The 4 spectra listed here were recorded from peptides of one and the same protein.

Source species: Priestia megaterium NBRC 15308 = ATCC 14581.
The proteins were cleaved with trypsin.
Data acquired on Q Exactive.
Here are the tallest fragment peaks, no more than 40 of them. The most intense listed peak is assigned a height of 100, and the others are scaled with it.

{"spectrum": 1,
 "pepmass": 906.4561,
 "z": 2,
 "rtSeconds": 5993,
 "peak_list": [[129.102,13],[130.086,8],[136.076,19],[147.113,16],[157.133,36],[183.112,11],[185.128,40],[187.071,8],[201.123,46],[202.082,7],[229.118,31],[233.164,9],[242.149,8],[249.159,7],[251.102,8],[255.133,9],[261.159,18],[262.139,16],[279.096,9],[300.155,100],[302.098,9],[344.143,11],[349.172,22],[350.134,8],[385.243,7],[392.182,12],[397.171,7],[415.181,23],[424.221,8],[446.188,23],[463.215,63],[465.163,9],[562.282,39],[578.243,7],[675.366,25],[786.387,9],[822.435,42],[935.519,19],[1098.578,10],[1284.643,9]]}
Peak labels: 147.113 (y1), 262.139 (y2), 349.172 (y3), 463.215 (y4), 562.282 (y5), 675.366 (y6), 822.435 (y7), 935.519 (y8), 1098.578 (y9), 1284.643 (y11), 185.128 (b2), 300.155 (b3), 129.102 (y1-H2O), 130.086 (y1-NH3), 446.188 (y4-NH3), 157.133 (a2), 187.071 (int(AD)), 201.123 (int(DL-CO)), 202.082 (int(NS)), 229.118 (int(DL)), 233.164 (int(IF-CO)), 251.102 (int(DY-CO)), 261.159 (int(IF)), 279.096 (int(DY)), 302.098 (int(DAD)), 344.143 (int(DLD)), 350.134 (int(ADY)), 392.182 (int(DYI)), 415.181 (int(ADLD)), 424.221 (int(YIF)), 465.163 (int(DADY)), 136.076 (Imm-Y)
Match: LADLDADYIFLVNSDK (confidence 98%)

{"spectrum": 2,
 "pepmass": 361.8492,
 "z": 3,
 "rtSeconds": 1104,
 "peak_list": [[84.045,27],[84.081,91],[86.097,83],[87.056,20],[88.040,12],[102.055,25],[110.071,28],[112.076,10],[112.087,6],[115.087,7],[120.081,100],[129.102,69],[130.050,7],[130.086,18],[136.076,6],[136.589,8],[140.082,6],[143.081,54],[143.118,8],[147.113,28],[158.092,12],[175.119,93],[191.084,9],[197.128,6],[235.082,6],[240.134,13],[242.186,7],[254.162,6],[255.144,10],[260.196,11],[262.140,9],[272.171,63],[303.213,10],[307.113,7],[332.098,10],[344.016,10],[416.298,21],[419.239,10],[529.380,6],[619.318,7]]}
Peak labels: 175.119 (y1), 272.171 (y2), 136.589 (y2++), 419.239 (y3), 619.318 (y5), 240.134 (y6+++), 158.092 (y1-NH3), 254.162 (y2-H2O), 255.144 (y2-NH3), 87.056 (a1), 84.045 (Imm-E-H2O), 102.055 (Imm-E), 110.071 (Imm-H), 112.087 (Imm-R-NH3), 120.081 (Imm-F)
Match: NNHVAEFPR (confidence 98%)

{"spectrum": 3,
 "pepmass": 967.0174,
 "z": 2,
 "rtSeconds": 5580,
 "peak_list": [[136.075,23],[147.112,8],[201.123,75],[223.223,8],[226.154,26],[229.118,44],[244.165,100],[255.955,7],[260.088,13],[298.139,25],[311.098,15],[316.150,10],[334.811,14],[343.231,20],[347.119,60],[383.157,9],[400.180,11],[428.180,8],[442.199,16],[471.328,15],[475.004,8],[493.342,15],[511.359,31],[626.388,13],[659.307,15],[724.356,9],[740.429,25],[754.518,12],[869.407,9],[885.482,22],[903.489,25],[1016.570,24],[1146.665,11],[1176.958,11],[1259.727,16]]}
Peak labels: 147.112 (y1), 244.165 (y2), 343.231 (y3), 471.328 (y4), 754.518 (y7), 1259.727 (y11), 229.118 (b2), 316.150 (b3), 226.154 (y2-H2O), 298.139 (b3-H2O), 201.123 (a2), 260.088 (int(SGD)), 347.119 (int(SSGD)), 400.180 (int(NDLG)), 136.075 (Imm-Y)
Match: DLSSGDVLYNDLGLKVPK (confidence 99%)

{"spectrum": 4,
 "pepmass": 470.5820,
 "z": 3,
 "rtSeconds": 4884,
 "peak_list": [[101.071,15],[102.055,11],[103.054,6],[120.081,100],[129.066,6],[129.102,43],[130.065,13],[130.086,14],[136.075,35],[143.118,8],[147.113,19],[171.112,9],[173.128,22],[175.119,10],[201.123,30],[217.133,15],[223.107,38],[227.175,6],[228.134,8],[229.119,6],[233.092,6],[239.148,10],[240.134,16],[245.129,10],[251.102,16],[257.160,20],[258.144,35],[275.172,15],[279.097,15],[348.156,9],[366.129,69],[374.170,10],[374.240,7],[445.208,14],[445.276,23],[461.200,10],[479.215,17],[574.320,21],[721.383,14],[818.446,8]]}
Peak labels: 147.113 (y1), 275.172 (y2), 374.240 (y3), 445.276 (y4), 574.320 (y5), 721.383 (y6), 818.446 (y7), 201.123 (b2), 479.215 (b4), 129.102 (y1-H2O), 130.086 (y1-NH3), 257.160 (y2-H2O), 258.144 (y2-NH3), 461.200 (b4-H2O), 173.128 (a2), 143.118 (int(AV-CO)), 171.112 (int(AV)), 217.133 (int(PF-CO)), 223.107 (int(SY-CO)), 228.134 (int(VQ)), 229.119 (int(DL)), 233.092 (int(SY-H2O)), 245.129 (int(PF)), 251.102 (int(SY)), 279.097 (int(YD)), 348.156 (int(FEA)), 366.129 (int(SYD)), 374.170 (int(PFE)), 445.208 (int(PFEA)), 101.071 (Imm-Q), 102.055 (Imm-E), 120.081 (Imm-F), 136.075 (Imm-Y)
Match: ISYDLPFEAVQK (confidence 99%)

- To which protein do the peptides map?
  Periplasmic binding family protein (BG04_5945, A0A0B6AHP9).

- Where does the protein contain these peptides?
  ISYDLPFEAVQK (98-109), DLSSGDVLYNDLGLKVPK (208-225), LADLDADYIFLVNSDK (246-261), NNHVAEFPR (280-288).

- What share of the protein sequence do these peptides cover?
  18%, that is 55 of 312 residues.